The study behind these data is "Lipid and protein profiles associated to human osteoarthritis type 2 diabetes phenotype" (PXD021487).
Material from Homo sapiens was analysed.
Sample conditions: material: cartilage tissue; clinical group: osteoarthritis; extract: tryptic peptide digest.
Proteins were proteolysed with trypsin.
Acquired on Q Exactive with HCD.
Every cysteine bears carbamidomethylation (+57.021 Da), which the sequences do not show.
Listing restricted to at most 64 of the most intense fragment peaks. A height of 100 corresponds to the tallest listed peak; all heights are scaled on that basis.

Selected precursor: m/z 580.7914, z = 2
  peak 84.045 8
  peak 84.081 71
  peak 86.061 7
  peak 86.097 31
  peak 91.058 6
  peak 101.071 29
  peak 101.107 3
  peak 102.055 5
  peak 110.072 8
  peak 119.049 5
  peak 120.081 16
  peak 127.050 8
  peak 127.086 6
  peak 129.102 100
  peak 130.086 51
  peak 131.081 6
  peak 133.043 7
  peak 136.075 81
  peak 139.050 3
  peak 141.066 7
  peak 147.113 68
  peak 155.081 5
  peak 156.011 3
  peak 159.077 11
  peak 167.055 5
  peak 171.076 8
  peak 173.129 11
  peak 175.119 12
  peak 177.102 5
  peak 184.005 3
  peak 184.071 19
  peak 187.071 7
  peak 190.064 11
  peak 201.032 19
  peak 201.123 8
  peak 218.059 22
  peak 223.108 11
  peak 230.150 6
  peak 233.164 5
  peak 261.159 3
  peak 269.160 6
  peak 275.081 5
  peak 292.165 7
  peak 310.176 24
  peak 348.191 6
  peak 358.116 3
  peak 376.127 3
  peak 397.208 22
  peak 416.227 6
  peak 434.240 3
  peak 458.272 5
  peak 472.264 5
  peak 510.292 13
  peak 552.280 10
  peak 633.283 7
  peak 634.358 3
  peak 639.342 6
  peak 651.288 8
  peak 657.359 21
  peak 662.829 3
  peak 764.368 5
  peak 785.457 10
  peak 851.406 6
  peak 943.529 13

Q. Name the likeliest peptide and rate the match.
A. GCGTKFLSYK
Assignment confidence: very high, 99%

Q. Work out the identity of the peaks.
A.
  129.102 y1-H2O
  136.075 imm(Y)
  84.081 imm(K-NH3)
  147.113 y1
  130.086 y1-NH3
  86.097 imm(L/I)
  310.176 y2
  218.059 b2
  397.208 y3
  657.359 y5
  120.081 imm(F)
  943.529 y8
  510.292 y4
  173.129 int(LS-CO)
  190.064 a2
  159.077 int(GT)
  785.457 y6
  552.280 y9^2
  651.288 b6
  201.123 int(LS)
  133.043 imm(C(cam))
  292.165 y2-H2O
  633.283 b6-H2O
  141.066 int(GT-H2O)
  348.191 int(FLS)
  131.081 int(GT-CO)
  639.342 y5-H2O
  851.406 b8
  230.150 int(TK)
  233.164 int(FL-CO)
  275.081 b3
  472.264 y8^2
  764.368 b7
  101.107 imm(K)
  434.240 int(GTKF)
  261.159 int(FL)
  376.127 b4
  358.116 b4-H2O

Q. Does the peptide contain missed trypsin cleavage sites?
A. Uncut after K5; total 1.

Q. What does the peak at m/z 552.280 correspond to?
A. That peak, m/z 552.280, is y9^2: the last 9 residues (CGTKFLSYK), charge 2+.

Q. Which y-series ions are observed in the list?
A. y1, y2, y3, y4, y5, y6, y8 and y9.